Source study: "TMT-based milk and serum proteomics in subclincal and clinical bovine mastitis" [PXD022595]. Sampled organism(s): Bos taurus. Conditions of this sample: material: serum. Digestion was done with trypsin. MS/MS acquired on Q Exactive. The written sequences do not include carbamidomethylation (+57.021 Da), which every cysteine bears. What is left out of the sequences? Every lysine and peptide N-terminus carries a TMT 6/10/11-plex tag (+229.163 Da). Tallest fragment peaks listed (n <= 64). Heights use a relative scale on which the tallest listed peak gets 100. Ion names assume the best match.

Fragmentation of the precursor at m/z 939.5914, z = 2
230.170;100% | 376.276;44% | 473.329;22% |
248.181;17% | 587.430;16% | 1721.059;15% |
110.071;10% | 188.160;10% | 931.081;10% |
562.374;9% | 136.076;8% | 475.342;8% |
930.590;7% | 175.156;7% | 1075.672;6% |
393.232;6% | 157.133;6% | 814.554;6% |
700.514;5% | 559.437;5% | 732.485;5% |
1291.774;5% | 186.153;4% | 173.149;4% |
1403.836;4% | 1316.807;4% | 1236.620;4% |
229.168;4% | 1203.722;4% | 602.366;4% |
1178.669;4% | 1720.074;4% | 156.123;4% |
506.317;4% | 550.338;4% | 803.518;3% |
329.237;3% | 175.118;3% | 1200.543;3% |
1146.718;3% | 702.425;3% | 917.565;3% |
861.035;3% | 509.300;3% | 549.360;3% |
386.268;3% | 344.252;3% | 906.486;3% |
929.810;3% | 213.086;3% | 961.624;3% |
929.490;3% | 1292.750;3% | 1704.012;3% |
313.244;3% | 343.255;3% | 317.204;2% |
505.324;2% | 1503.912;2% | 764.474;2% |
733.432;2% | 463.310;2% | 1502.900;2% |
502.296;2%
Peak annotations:
376.276	y1+
475.342	y2+
562.374	y3+
732.485	y5+
803.518	y6+
917.565	y7+
1178.669	y9+
1291.774	y10+
587.430	b1+
700.514	b2+
814.554	b3+
961.624	b4+
1075.672	b5+
1146.718	b6+
1203.722	b7+
602.366	b7++
1316.807	b8+
1403.836	b9+
702.425	b9++
1502.900	b10+
559.437	a1+
930.590	precursor-H2O++
931.081	precursor-NH3++
230.170	tag ion
1503.912	b10+ isotope
Suggested sequence: KLNFNAGLSVK
Assignment confidence: confident
PTMs: only the fixed ones; Elemental formula: C78[13C]12H151N18[15N]3O21; Monoisotopic mass: 1877.1707 Da; Precursor error: -1.3 ppm; Backbone bonds with an ion: 10 of 10; From protein: Complement component C9 (C9, Q3MHN2); Position in protein: 230-240; Protein's organism: Bos taurus; Neutral mass: 1877.168 Da; Stretches of unproven order: none